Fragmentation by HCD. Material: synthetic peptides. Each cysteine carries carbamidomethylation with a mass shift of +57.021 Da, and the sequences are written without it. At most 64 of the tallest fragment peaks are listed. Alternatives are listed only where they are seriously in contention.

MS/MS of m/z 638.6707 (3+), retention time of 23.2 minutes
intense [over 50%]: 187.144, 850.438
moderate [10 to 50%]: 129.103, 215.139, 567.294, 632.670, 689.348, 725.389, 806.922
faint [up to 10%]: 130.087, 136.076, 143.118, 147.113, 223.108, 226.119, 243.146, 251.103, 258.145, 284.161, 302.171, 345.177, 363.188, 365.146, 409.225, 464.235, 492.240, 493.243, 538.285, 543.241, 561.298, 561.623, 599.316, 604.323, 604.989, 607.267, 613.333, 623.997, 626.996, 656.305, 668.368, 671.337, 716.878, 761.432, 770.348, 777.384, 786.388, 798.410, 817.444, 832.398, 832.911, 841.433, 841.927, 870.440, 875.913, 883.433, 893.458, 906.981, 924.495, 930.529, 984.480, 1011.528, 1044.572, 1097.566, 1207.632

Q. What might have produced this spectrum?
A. TLSYNKYNLKPQTSEK (confidence 0.99)

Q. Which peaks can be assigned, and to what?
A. y1 147.113, y3 363.188, y4 464.235, y6 689.348, y6(2+) 345.177, y7 817.444, y7(2+) 409.225, y8 930.529, y9 1044.572, y10 1207.632, y10(2+) 604.323, y11(2+) 668.368, y12(2+) 725.389, y13(2+) 806.922, y13(3+) 538.285, y14(2+) 850.438, y14(3+) 567.294, y15(2+) 906.981, y15(3+) 604.989, b2 215.139, b3 302.171, b7 870.440, b8 984.480, b9 1097.566, b10(2+) 613.333, y1-H2O 129.103, y1-NH3 130.087, y2-H2O 258.145, y6-H2O 671.337, y13-NH3(2+) 798.410, y14-H2O(2+) 841.433, y14-NH3(2+) 841.927, b3-H2O 284.161, b12-H2O(2+) 716.878, a2 187.144, precursor-H2O(3+) 632.670, int SY-CO 223.108, int PQ 226.119, int NK 243.146, int SY 251.103, int SYN 365.146, int SYNK 493.243, int PQTSE 543.241, imm Y 136.076